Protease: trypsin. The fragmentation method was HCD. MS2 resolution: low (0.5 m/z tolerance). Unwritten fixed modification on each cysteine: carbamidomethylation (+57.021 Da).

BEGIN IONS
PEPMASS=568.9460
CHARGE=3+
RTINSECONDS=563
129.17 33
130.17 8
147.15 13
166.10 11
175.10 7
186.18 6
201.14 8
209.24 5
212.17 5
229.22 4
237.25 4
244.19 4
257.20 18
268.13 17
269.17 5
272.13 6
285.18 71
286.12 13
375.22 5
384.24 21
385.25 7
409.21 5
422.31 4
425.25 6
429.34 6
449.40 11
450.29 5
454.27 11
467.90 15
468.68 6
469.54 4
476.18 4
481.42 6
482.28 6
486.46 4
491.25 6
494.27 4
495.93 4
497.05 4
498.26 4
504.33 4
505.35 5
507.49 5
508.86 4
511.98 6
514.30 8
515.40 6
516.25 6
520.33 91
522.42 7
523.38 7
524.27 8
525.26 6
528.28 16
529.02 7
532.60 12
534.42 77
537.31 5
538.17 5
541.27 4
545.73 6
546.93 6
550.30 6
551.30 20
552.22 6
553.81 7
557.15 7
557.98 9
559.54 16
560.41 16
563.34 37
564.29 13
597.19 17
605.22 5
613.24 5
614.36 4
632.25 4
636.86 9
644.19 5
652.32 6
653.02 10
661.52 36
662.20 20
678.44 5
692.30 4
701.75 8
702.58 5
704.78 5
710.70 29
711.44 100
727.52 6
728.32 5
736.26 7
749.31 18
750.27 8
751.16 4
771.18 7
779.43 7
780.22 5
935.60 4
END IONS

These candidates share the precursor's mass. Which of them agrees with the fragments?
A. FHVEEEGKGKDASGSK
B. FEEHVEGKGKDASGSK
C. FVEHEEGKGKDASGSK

A - FHVEEEGKGKDASGSK.

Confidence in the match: secure, 99%
Ion assignments: [(147.15, "y1"), (449.40, "y5"), (564.29, "y6"), (692.30, "y7"), (749.31, "y8"), (467.90, "y10 2+"), (532.60, "y11 2+"), (597.19, "y12 2+"), (661.52, "y13 2+"), (710.70, "y14 2+"), (285.18, "b2"), (384.24, "b3"), (129.17, "y1-H2O"), (257.20, "a2 or b4 2+"), (520.33, "b15 3+ or y15 3+"), (563.34, "p-H2O 3+"), (385.25, "b3 iso1"), (750.27, "y8 iso1")]